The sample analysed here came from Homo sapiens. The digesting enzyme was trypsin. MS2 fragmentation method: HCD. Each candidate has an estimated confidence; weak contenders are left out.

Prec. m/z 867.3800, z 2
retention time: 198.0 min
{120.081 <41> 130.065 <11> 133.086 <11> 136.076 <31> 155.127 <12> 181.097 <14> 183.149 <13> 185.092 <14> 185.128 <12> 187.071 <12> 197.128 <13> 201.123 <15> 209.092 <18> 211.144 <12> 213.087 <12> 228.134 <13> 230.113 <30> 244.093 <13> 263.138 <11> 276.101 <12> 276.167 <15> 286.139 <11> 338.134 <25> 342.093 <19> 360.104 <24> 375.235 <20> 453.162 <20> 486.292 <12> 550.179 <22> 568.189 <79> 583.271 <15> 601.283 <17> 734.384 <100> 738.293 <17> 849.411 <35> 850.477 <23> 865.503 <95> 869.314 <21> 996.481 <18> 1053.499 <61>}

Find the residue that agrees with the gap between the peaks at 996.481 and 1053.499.
The two peaks differ by 57.018; this matches glycine (G), residue mass 57.021.

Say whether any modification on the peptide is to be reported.
Yes, the peptide has cyclisation to pyroglutamate on the N-terminus.

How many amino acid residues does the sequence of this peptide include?
15 amino acid residues.

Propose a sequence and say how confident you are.
(-17.03)-QPEDDLGFDPFDVTR
P(correct): 0.90

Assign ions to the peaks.
immonium F = 120.081, a2 = 181.097, DP-CO internal = 185.092, VT internal = 201.123, b2 = 209.092, DP internal = 213.087, y2 = 276.167, DLG internal = 286.139, b3 = 338.134, EDD-H2O internal = 342.093, EDD internal = 360.104, y3 = 375.235, b4 = 453.162, b5-H2O = 550.179, b5 = 568.189, y6 = 734.384, b7 = 738.293, y7 = 849.411, y8 = 996.481, y9 = 1053.499